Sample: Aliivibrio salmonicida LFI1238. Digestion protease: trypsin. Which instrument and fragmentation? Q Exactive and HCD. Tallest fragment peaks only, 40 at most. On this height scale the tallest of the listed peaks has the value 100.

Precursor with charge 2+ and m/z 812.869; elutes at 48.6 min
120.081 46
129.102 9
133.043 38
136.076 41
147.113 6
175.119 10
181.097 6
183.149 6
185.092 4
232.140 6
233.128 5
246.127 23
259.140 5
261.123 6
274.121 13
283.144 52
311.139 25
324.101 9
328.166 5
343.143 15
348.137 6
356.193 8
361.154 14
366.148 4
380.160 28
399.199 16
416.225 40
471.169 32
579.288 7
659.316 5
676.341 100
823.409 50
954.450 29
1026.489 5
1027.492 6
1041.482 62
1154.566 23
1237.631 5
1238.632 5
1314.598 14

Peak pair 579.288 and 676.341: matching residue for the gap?
Observed 97.053, residue mass 97.053, matched to proline (P).

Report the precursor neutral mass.
1623.723 Da, found by subtracting 1.00728 from the m/z and multiplying the difference by 2.

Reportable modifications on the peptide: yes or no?
Yes, it carries carbamidomethylation on C3.

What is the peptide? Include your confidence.
FYC[Carbamidomethyl]LSMFPYPSGR 99%

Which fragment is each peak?
| m/z | ion |
|---|---|
| 120.081 | imm(F) |
| 133.043 | imm(C(cam)) |
| 136.076 | imm(Y) |
| 175.119 | y(1) |
| 185.092 | int PS |
| 232.140 | y(2) |
| 233.128 | int PY-CO |
| 246.127 | int C[Carbamidomethyl]L-CO |
| 261.123 | int PY |
| 274.121 | int C[Carbamidomethyl]L |
| 283.144 | a(2) |
| 311.139 | b(2) |
| 324.101 | int YC[Carbamidomethyl] |
| 343.143 | int C[Carbamidomethyl]LS-H2O |
| 348.137 | int SMF-H2O |
| 361.154 | int C[Carbamidomethyl]LS |
| 366.148 | int SMF |
| 399.199 | y(4)-NH3 |
| 416.225 | y(4) |
| 471.169 | b(3) |
| 579.288 | y(5) |
| 659.316 | y(6)-NH3 |
| 676.341 | y(6) |
| 823.409 | y(7) |
| 954.450 | y(8) |
| 1041.482 | y(9) |
| 1154.566 | y(10) |
| 1314.598 | y(11) |

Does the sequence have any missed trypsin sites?
None present.

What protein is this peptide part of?
Leucine--tRNA ligase (leuS, B6EIN2), residues 35 to 47.

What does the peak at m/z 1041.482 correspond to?
It is y(9) at m/z 1041.482: the last 9 residues (SMFPYPSGR), charge 1+.